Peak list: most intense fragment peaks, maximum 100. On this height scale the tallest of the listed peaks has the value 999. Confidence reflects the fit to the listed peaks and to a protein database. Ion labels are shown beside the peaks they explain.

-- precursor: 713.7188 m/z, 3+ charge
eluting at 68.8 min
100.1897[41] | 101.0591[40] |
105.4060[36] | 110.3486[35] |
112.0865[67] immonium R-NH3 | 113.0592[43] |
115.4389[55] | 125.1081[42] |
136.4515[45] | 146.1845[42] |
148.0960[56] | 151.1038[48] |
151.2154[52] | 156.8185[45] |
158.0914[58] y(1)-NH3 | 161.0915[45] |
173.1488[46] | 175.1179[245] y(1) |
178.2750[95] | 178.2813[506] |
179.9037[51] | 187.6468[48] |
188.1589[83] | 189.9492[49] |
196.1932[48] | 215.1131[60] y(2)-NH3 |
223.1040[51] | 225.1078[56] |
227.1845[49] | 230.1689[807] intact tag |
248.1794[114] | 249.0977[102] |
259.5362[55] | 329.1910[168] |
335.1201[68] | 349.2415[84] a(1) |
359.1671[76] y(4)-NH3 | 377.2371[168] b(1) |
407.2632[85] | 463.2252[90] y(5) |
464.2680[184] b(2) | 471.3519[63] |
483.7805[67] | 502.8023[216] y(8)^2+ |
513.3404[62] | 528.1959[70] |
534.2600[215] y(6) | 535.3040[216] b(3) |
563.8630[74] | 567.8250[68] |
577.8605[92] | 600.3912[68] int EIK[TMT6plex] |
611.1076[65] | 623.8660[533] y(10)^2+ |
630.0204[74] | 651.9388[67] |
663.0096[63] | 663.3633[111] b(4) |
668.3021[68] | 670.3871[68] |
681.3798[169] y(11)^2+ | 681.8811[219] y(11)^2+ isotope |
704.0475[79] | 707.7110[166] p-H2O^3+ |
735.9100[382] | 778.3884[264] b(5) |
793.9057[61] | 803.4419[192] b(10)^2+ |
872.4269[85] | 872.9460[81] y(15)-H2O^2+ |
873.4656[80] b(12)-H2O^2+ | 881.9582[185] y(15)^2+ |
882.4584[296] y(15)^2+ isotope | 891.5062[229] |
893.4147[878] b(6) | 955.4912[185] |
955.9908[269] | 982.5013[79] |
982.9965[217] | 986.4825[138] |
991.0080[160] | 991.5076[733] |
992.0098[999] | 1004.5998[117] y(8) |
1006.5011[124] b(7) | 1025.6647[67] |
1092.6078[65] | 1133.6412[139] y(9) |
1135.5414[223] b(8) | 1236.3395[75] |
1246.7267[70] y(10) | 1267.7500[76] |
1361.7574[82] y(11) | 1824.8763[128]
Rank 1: [TMT6plex]-FSAQDDIEIK[TMT6plex]ASGSGR (prob. 99%)
Precursor error: -1.3 ppm; Bond coverage: 11 of 15; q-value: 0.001; Precursor neutral mass: 2138.135 Da; Order taken from the database: I9-K10, S12-G15

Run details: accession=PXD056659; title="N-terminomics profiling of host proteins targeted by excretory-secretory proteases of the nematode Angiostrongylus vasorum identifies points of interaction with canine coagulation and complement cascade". Species in the dataset: Canis lupus familiaris and Angiostrongylus vasorum. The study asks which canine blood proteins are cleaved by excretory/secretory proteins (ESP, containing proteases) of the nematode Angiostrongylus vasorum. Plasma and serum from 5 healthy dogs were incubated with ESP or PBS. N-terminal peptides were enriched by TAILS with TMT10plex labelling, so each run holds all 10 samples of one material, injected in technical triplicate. The sample was digested using trypsin. Instrument: Orbitrap Fusion Lumos, HCD.